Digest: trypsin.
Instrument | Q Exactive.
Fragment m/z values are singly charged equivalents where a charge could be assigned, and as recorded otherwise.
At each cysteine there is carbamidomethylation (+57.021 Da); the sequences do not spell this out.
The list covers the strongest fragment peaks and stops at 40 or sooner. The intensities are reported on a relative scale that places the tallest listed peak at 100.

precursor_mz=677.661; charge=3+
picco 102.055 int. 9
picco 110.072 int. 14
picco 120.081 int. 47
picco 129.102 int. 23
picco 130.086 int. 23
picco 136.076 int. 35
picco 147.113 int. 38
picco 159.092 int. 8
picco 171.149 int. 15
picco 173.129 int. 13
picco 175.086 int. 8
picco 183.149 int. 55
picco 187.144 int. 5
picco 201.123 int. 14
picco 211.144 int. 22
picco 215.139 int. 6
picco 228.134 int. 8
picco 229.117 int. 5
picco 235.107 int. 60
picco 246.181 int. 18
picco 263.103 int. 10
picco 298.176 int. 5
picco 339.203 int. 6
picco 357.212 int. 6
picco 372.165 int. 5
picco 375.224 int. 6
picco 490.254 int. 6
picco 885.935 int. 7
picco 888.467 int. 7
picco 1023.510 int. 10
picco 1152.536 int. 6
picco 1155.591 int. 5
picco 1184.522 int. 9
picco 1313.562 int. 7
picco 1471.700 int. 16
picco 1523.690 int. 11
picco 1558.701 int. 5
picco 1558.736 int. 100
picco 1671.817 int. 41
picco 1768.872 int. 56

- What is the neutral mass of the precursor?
  The m/z less the proton mass (1.00728), all multiplied by 3, is 2029.961 Da.

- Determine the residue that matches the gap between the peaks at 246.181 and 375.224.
  A residue mass of 129.043, that of glutamate (E), matches the observed gap of 129.043.

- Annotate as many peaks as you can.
    102.055 imm. E
  120.081 imm. F
  129.102 y(1)-H2O
  130.086 y(1)-NH3
  136.076 imm. Y
  147.113 y(1)
  173.129 int. LS-CO
  183.149 int. PL-CO
  201.123 int. LS
  211.144 int. PL
  229.117 int. VE
  235.107 a(2)
  246.181 y(2)
  263.103 b(2)
  298.176 int. PLS
  357.212 y(3)-H2O
  375.224 y(3)
  490.254 y(4)
  1023.510 y(8)
  1471.700 y(12)
  1558.736 y(13)
  1671.817 y(14)
  1768.872 y(15)

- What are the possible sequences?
  DFPLSGYVEVRYDDEVK
Est. probability: 99%

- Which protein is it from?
  NADH dehydrogenase [ubiquinone] iron-sulfur protein 3, mitochondrial (ndufs3, Q566S4), residues 194 to 210.

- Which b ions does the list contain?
  b2.

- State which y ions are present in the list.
  y1, y2, y3, y4, y8, y12, y13, y14 and y15.